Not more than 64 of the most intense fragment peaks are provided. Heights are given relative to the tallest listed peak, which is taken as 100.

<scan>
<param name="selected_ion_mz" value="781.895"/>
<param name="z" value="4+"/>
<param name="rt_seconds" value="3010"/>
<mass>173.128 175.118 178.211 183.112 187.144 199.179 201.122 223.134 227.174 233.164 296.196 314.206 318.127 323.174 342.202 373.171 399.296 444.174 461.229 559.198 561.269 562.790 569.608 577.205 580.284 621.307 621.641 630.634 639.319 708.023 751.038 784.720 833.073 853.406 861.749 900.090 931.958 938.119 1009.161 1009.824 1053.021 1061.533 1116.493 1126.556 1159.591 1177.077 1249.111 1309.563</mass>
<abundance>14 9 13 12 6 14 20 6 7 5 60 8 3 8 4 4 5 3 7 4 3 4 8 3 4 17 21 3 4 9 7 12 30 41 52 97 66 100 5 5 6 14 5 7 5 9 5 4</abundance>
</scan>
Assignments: 900.09 y24^3+, 296.20 b3-H2O, 861.75 y23^3+, 621.64 y16^3+ isotope, 201.12 b2, 621.31 y16^3+, 1061.53 y18^2+, 173.13 a2, 199.18 internal II-CO, 784.72 y20^3+, 183.11 b2-H2O, 175.12 y1, 708.02 y18^3+, 323.17 y5^2+, 314.21 b3, 227.17 internal II, 751.04 y19^3+, 461.23 y7^2+, 223.13 y3^2+, 1053.02 y18-NH3^2+, 1009.16 y27^3+, 342.20 internal IID, 639.32 y10^2+, 373.17 internal IDSG, 444.17 internal EAEN, 318.13 internal STE, 561.27 y9^2+
Interpretation: VTIIDSGSTEFLPGSLTERAEFEAENRR
Match confidence: 99%
Modified residues: none; Molecular formula: C134H214N38O48; Intensity explained: 56%; Bond coverage: 15 of 27; Species: Mycolicibacterium smegmatis; Precursor neutral mass: 3123.551 Da; Order not shown by the fragments: S6-S8, F11-L12, P13-E18, A20-E21, F22-E23, A24-E25, N26-R27

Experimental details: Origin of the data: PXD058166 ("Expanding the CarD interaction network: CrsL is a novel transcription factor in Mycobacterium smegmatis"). The sample comes from Mycolicibacterium smegmatis. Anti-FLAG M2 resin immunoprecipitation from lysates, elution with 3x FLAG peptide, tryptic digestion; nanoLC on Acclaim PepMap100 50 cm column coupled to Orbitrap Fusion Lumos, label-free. Conditions of this sample: material: cells; genotype: CarD-FLAG; treatment: anhydrotetracycline induction; dose: 1 ng/mL anhydrotetracycline; time: exponential phase (6 h); medium: Middlebrook 7H9 with 0.2% glycerol and 0.05% Tween 80; extract: anti-FLAG immunoprecipitation eluate. The digestion used trypsin. Acquisition details: instrument Orbitrap Fusion Lumos, fragmentation HCD.